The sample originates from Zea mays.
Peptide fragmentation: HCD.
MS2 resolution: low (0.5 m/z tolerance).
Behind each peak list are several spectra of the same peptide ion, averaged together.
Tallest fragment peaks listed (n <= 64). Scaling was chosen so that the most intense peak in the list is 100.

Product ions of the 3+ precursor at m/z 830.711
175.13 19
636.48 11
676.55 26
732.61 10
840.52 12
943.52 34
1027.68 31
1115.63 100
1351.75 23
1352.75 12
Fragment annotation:
| m/z | ion |
|---|---|
| 175.13 | y_1 |
| 636.48 | y_5 |
| 676.55 | y_12++ |
| 732.61 | y_13++ or y_20-H2O+++ |
| 943.52 | y_8 |
| 1027.68 | y_19++ |
| 1115.63 | y_10 |
| 1351.75 | y_12 |
| 1352.75 | y_12 iso1 |
Sequence: FEC[+57.0215]C[+57.0215]LSGDGLHVATGSYSNLFR
Assignment confidence: 90%
Could also be: none found
Theoretical neutral mass: 2489.1104 Da
Order not fixed by the main ion series: F1-C3, C4-L10, H11-V12, A13-T14, G15-Y17, S18-F21